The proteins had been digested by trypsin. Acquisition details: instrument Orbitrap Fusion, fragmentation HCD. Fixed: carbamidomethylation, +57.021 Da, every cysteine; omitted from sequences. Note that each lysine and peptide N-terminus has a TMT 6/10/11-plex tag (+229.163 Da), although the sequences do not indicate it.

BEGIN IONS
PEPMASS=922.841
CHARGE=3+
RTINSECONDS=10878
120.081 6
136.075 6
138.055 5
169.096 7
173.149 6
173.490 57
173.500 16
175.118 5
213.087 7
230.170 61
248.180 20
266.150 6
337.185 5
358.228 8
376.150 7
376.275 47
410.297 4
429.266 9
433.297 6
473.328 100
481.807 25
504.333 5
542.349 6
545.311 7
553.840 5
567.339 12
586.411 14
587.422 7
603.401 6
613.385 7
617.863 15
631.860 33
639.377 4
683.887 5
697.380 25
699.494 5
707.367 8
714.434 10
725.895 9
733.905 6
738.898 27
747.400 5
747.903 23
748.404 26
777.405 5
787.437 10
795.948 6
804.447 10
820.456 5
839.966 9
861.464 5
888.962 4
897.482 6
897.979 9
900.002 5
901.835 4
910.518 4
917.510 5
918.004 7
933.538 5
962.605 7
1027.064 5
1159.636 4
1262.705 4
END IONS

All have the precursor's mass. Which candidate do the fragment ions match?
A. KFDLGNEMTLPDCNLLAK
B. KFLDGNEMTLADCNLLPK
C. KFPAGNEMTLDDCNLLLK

Result: B, KFLDGNEMTLADCNLLPK. Ion types: b and y; matched: 11 for A, 16 for B and 2 for C.

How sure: 99%
Matched peaks:
120.08,imm F
230.17,whole tag
376.28,y(1)
473.33,y(2)
481.81,b(4)++
567.34,b(6)++
586.41,y(3)
587.42,b(1)
631.86,b(7)++
697.38,b(8)++
699.49,y(4)
738.90,b(9)-H2O++
747.90,b(9)++
748.40,b(9)++ M+1
804.45,b(10)++
839.97,b(11)++
888.96,b(12)-NH3++
897.48,b(12)++
897.98,b(12)++ M+1
962.61,b(4)
1159.64,y(8)
1262.71,b(7)